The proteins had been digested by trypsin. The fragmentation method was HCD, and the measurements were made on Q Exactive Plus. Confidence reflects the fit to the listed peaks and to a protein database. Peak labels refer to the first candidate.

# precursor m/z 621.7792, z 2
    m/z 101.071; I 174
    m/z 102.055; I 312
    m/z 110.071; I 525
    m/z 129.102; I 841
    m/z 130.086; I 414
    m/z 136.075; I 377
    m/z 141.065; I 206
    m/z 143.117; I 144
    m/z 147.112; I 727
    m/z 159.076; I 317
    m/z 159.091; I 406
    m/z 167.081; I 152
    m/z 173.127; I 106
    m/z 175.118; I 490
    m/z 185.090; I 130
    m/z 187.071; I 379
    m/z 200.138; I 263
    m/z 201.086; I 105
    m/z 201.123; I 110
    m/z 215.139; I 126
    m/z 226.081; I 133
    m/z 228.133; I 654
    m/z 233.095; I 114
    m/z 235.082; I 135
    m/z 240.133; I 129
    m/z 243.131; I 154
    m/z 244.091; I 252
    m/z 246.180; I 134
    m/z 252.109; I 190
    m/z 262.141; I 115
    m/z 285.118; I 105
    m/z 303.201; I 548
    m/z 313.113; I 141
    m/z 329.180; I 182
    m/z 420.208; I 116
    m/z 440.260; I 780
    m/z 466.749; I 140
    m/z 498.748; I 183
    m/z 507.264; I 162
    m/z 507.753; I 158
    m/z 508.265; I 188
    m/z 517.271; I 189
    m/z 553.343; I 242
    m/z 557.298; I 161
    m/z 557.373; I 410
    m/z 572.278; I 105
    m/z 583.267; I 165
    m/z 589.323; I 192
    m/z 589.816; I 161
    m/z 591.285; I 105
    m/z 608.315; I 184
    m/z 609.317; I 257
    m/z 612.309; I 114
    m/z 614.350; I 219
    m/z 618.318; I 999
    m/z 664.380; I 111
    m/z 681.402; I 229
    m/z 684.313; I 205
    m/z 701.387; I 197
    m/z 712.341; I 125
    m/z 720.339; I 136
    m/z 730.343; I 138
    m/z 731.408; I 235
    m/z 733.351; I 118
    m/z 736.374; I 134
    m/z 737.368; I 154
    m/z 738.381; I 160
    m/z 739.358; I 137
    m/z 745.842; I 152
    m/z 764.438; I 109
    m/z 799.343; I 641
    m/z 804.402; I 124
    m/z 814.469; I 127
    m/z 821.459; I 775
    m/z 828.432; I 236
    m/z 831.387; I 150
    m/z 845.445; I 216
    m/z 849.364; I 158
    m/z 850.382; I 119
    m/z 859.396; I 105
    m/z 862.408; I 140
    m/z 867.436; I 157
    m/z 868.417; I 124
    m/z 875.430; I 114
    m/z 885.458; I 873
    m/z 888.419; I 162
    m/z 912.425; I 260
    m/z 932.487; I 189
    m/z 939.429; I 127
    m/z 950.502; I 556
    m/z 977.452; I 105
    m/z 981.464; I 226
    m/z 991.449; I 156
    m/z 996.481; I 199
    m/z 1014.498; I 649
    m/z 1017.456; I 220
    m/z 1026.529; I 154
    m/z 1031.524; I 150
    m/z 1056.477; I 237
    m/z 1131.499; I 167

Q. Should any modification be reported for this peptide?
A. Modifications to report: none.

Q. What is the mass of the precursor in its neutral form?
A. The value is 1241.544 Da, the product of (m/z − 1.00728) and 2.

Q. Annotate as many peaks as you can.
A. 129.102 (y1-H2O), 147.112 (y1), 799.343 (y7), 130.086 (y1-NH3), 187.071 (b2), 136.075 (Y immonium), 159.076 (a2), 912.425 (y8), 244.091 (b3), 1056.477 (y10), 684.313 (y6), 583.267 (y5), 313.113 (b4-H2O), 226.081 (b3-H2O), 420.208 (y4), 262.141 (y2)

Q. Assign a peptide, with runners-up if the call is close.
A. ADGSIDTYSADK, 99%

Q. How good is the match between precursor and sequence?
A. The m/z calculates to 621.7779, so the error is +2.1 ppm.

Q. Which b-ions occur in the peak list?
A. b2 and b3.

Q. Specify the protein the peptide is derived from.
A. Soluble pyridine nucleotide transhydrogenase (sthA, P50529), residues 130 to 141.

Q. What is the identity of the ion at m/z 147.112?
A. That peak, m/z 147.112, is y1: the last residue (K), charge 1+.